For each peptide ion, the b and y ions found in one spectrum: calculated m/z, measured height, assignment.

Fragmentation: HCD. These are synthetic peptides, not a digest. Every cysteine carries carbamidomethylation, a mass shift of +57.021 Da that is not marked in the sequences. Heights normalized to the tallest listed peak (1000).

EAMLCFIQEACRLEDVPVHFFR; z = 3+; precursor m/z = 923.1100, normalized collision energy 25
175.119 : 32 = y1,
201.087 : 162 = b2,
332.127 : 159 = b3,
401.722 : 105 = y6(2+),
445.212 : 30 = b4,
451.256 : 128 = y7(2+),
606.315 : 31 = y4,
707.883 : 39 = y11(2+),
752.311 : 43 = b6,
755.336 : 32 = b12(2+),
787.898 : 134 = y12(2+),
802.436 : 224 = y6,
823.417 : 146 = y13(2+),
865.395 : 44 = b7,
887.938 : 190 = y14(2+),
901.504 : 139 = y7,
933.913 : 47 = b15(2+),
951.968 : 423 = y15(2+),
1008.510 : 418 = y16(2+),
1016.531 : 63 = y8,
1082.044 : 489 = y17(2+),
1145.574 : 43 = y9,
1162.059 : 1000 = y18(2+),
1218.601 : 379 = y19(2+),
1284.121 : 88 = y20(2+),
1866.818 : 31 = b15

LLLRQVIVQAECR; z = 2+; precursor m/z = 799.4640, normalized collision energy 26
175.119 : 206 = y1,
227.175 : 65 = b2,
335.150 : 1000 = y2,
496.361 : 183 = b4,
663.288 : 134 = y5,
686.380 : 72 = y11(2+),
723.488 : 78 = b6,
762.356 : 257 = y6,
836.572 : 193 = b7,
875.440 : 246 = y7,
935.640 : 131 = b8,
974.509 : 76 = y8,
1063.699 : 68 = b9,
1102.567 : 278 = y9,
1134.736 : 47 = b10,
1263.778 : 689 = b11

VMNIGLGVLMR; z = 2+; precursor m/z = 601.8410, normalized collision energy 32
175.119 : 61 = y1,
231.116 : 235 = b2,
306.159 : 35 = y2,
344.712 : 2 = y6(2+),
345.159 : 431 = b3,
373.223 : 2 = y7(2+),
419.243 : 77 = y3,
429.765 : 5 = y8(2+),
458.243 : 30 = b4,
486.787 : 1 = y9(2+),
515.265 : 16 = b5,
518.312 : 41 = y4,
552.307 : 4 = y10(2+),
575.333 : 351 = y5,
628.349 : 6 = b6,
685.370 : 6 = b7,
688.417 : 145 = y6,
745.439 : 1000 = y7,
784.439 : 3 = b8,
858.523 : 198 = y8,
972.566 : 438 = y9,
1103.606 : 48 = y10

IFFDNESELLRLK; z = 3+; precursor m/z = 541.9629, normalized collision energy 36
147.113 : 116 = y1,
260.197 : 126 = y2,
261.160 : 298 = b2,
321.737 : 20 = y5(2+),
386.258 : 11 = y6(2+),
416.298 : 349 = y3,
429.774 : 52 = y7(2+),
494.295 : 43 = y8(2+),
523.255 : 12 = b4,
529.382 : 426 = y4,
551.317 : 219 = y9(2+),
608.830 : 247 = y10(2+),
642.466 : 538 = y5,
682.364 : 360 = y11(2+),
755.899 : 135 = y12(2+),
766.341 : 9 = b6,
771.509 : 431 = y6,
858.541 : 1000 = y7,
987.583 : 283 = y8,
1101.626 : 306 = y9,
1216.653 : 425 = y10,
1363.722 : 35 = y11,
1364.684 : 28 = b11

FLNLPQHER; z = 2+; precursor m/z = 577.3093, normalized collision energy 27
175.119 : 64 = y1,
261.160 : 212 = b2,
304.162 : 34 = y2,
333.670 : 85 = y5(2+),
375.203 : 504 = b3,
390.212 : 30 = y6(2+),
441.220 : 42 = y3,
447.233 : 164 = y7(2+),
488.287 : 88 = b4,
503.775 : 122 = y8(2+),
666.332 : 1000 = y5,
779.416 : 141 = y6,
850.457 : 16 = b7,
893.459 : 420 = y7,
979.500 : 13 = b8

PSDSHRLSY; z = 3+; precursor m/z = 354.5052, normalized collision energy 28
182.081 : 921 = y1,
269.113 : 277 = y2,
300.119 : 114 = b3,
338.182 : 329 = y5(2+),
340.659 : 377 = b6(2+),
381.698 : 388 = y6(2+),
382.197 : 219 = y3,
439.212 : 132 = y7(2+),
440.717 : 388 = b8(2+),
482.728 : 1000 = y8(2+),
538.298 : 317 = y4,
675.357 : 193 = y5,
762.389 : 255 = y6

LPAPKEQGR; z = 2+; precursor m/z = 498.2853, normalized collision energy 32
175.119 : 29 = y1,
211.144 : 236 = b2,
232.140 : 6 = y2,
282.181 : 121 = b3,
309.172 : 32 = y5(2+),
357.698 : 644 = y6(2+),
360.199 : 47 = y3,
393.217 : 219 = y7(2+),
441.743 : 1000 = y8(2+),
489.242 : 67 = y4,
617.337 : 70 = y5,
714.389 : 776 = y6,
785.426 : 380 = y7,
882.479 : 144 = y8

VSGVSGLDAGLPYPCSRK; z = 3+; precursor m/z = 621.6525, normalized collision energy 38
147.113 : 7 = y1,
187.108 : 119 = b2,
244.129 : 122 = b3,
303.214 : 7 = y2,
324.168 : 79 = y5(2+),
343.198 : 9 = b4,
390.246 : 24 = y3,
405.700 : 19 = y6(2+),
454.226 : 58 = y7(2+),
539.279 : 7 = y9(2+),
550.277 : 35 = y4,
574.798 : 9 = y10(2+),
647.329 : 461 = y5,
715.362 : 24 = b8,
717.364 : 10 = y13(2+),
760.880 : 20 = y14(2+),
810.393 : 88 = y6,
843.421 : 11 = b10,
907.445 : 1000 = y7,
1020.530 : 80 = y8,
1077.551 : 175 = y9,
1148.588 : 103 = y10,
1263.615 : 87 = y11,
1376.699 : 11 = y12

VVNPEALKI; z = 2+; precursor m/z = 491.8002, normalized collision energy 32
132.102 : 80 = y1,
199.144 : 815 = b2,
260.197 : 320 = y2,
313.187 : 185 = b3,
335.710 : 291 = y6(2+),
373.281 : 112 = y3,
392.732 : 49 = y7(2+),
442.266 : 28 = y8(2+),
444.318 : 208 = y4,
573.361 : 94 = y5,
670.413 : 1000 = y6,
784.456 : 831 = y7,
883.525 : 162 = y8

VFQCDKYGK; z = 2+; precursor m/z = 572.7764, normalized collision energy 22
147.113 : 186 = y1,
204.134 : 157 = y2,
247.144 : 404 = b2,
248.150 : 36 = y4(2+),
367.198 : 165 = y3,
375.203 : 136 = b3,
449.708 : 704 = y7(2+),
495.293 : 197 = y4,
523.242 : 1000 = y8(2+),
535.233 : 43 = b4,
610.320 : 65 = y5,
650.260 : 155 = b5,
770.350 : 438 = y6,
778.355 : 63 = b6,
898.409 : 753 = y7,
998.440 : 144 = b8,
1045.477 : 51 = y8

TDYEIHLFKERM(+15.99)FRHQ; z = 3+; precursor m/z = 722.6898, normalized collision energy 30
147.076 : 1000 = y1,
217.082 : 378 = b2,
284.135 : 62 = y2,
380.145 : 189 = b3,
445.724 : 62 = y6(2+),
509.188 : 312 = b4,
574.293 : 63 = b9(2+),
574.293 : 63 = y8(2+),
647.827 : 191 = y9(2+),
704.369 : 263 = y10(2+),
759.331 : 77 = b6,
772.899 : 695 = y11(2+),
829.441 : 435 = y12(2+),
893.962 : 316 = y13(2+),
975.494 : 296 = y14(2+)

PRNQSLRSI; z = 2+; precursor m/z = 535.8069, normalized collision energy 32
132.102 : 86 = y1,
219.134 : 299 = y2,
254.161 : 405 = b2,
292.151 : 76 = b5(2+),
368.204 : 94 = b3,
426.744 : 800 = b7(2+),
470.260 : 346 = b8(2+),
487.281 : 134 = y8(2+),
488.319 : 130 = y4,
496.263 : 137 = b4,
575.351 : 170 = y5,
583.295 : 166 = b5,
696.379 : 286 = b6,
703.410 : 174 = y6,
817.453 : 1000 = y7

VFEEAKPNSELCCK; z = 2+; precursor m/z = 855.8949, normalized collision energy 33
147.113 : 42 = y1,
247.144 : 290 = b2,
307.143 : 184 = y2,
376.187 : 152 = b3,
401.211 : 7 = b7(2+),
458.232 : 12 = b8(2+),
467.174 : 232 = y3,
504.218 : 27 = y8(2+),
505.229 : 118 = b4,
566.269 : 6 = b10(2+),
568.265 : 60 = y9(2+),
576.266 : 80 = b5,
580.258 : 130 = y4,
603.784 : 37 = y10(2+),
668.305 : 44 = y11(2+),
704.361 : 26 = b6,
709.301 : 40 = y5,
732.827 : 95 = y12(2+),
796.333 : 83 = y6,
801.414 : 12 = b7,
806.361 : 117 = y13(2+),
910.376 : 53 = y7,
915.457 : 7 = b8,
1002.489 : 5 = b9,
1007.428 : 1000 = y8,
1131.532 : 33 = b10,
1135.523 : 155 = y9,
1206.561 : 116 = y10,
1244.616 : 31 = b11,
1335.603 : 53 = y11,
1404.646 : 11 = b12,
1464.646 : 66 = y12